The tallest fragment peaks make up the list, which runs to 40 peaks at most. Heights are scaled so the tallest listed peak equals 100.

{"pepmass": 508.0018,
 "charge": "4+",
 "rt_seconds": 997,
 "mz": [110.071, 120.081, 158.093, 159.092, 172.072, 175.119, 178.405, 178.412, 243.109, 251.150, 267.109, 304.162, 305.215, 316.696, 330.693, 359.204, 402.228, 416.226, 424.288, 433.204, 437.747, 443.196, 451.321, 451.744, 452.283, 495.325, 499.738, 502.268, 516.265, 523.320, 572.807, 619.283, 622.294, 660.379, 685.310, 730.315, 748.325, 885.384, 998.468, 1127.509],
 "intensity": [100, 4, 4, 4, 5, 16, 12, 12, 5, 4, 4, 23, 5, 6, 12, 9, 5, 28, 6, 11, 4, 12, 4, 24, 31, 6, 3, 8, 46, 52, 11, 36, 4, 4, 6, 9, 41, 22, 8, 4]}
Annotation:
y(1) +R	175.119
y(2) +E	304.162
y(3) +E	433.204
y(4) +W	619.283
y(5) +E	748.325
y(6) +H	885.384
y(6)^2+	443.196
y(7) +L	998.468
y(7)^2+	499.738
y(8) +E	1127.509
y(11)^2+ +GNA	685.310
b(1) +[TMTpro]-F	452.283
b(2) +A	523.320
b(3) +H	660.379
b(3)^2+	330.693
b(4)^2+ +G	359.204
b(5)^2+ +N	416.226
b(6)^2+ +A	451.744
b(7)^2+ +E	516.265
b(8)^2+ +L	572.807
y(1)-NH3	158.093
y(5)-H2O	730.315
a(1)	424.288
a(2)	495.325
GN internal	172.072
GNA internal	243.109
LH internal	251.150
HE internal	267.109
imm H	110.071
imm F	120.081
imm W	159.092
tag ion	305.215
Best candidate: [TMTpro]-FAHGNAELHEWEER
P(correct): 99%
Also possible: none in contention
Modifications: a TMTpro tag on the N-terminus
Chemical formula: C84[13C]7H130N24[15N]2O27
Precursor mass error: +0.3 ppm
Intensity explained: 91%
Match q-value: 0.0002
Protein's organism: Homo sapiens
Order not shown by the fragments: none

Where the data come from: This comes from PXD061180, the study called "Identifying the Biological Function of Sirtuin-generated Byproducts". The biological source of the sample is Homo sapiens. Recorded for this sample: strain: HCT116; material: cell lysate; extract: soluble fraction after 48-58 °C heat gradient; multiplexed treatments: water control, O-acetyl-ADP-ribose, ADP-ribose, nicotinamide, NAD, AMP (1 mM each). Enzymatic digestion was performed using trypsin. Which instrument and fragmentation? Orbitrap Fusion Lumos and HCD.